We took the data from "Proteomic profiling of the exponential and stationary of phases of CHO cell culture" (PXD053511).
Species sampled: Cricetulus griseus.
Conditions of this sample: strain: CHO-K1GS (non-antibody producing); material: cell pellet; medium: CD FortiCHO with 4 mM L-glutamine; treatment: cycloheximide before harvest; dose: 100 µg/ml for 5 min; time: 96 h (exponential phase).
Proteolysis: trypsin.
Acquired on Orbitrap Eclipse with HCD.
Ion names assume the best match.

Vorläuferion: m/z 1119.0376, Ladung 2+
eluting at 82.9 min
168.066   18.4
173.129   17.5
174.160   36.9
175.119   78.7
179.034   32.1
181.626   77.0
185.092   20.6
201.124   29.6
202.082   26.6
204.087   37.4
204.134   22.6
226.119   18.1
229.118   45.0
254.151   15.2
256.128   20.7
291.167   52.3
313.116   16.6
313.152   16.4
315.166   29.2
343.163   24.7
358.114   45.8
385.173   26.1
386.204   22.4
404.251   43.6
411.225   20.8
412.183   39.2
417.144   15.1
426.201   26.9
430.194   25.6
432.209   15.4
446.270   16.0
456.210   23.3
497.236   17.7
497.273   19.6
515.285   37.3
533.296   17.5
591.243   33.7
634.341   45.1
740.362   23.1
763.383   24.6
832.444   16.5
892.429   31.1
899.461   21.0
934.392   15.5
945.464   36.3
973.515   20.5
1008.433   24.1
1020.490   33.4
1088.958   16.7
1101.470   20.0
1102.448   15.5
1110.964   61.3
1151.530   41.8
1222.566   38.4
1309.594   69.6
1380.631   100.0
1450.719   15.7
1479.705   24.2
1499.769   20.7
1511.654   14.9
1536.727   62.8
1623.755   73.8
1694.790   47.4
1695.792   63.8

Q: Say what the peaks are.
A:
- a2, 201.124
- internal NS, 202.082
- y2, 204.134
- b2, 229.118
- y3, 291.167
- a3, 315.166
- b3, 343.163
- internal NSLA, 386.204
- y4, 404.251
- b4-H2O, 412.183
- b4, 430.194
- y5-H2O, 515.285
- y5, 533.296
- y6, 634.341
- y14 2+, 740.362
- y7, 763.383
- y8, 892.429
- y9, 1020.490
- y10, 1151.530
- y11, 1222.566
- y12, 1309.594
- y13, 1380.631
- y14, 1479.705
- y15, 1536.727
- y16, 1623.755
- y17, 1694.790
- y17 isotope, 1695.792

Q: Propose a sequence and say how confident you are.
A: VENSLASGVASAMQEETELSGK
ID confidence: 0.99

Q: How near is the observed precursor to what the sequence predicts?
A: By calculation the m/z is 1119.0337, which means an error of +3.5 ppm.

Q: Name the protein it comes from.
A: Spliceosome associated factor 3, U4/U6 recycling protein (LOC100762447, A0A9J7FYV1), residues 666 to 687; number of other genes with the same peptide: 2.